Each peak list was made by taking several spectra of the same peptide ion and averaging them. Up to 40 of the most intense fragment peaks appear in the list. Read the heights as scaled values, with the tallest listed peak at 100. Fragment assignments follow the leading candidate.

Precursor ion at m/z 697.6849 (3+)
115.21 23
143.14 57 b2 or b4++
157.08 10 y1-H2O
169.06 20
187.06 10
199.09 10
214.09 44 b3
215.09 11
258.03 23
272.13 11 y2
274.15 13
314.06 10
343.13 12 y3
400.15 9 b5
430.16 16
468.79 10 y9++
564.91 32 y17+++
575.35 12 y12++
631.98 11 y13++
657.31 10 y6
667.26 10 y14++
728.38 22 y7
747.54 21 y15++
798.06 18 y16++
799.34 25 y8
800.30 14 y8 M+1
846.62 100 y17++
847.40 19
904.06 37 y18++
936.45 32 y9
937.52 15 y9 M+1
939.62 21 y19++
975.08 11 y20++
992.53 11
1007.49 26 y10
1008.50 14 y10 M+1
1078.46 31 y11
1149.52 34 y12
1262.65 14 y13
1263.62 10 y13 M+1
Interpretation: AAAADPTC(+57.02)ALAAAHAAQSVAPR - 0.99
Modifications: carbamidomethylation on C8
Formula: C87H143N29O29S
Calculated monoisotopic mass: 2090.0327 Da
Explained intensity: 80%
Cleavages seen: 17 of 21
Order not fixed by the main ion series: Q17-V19, P21-R22

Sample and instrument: Sampled organism(s): Zea mays. Ions fragmented via HCD. MS2 resolution: low (0.5 m/z tolerance).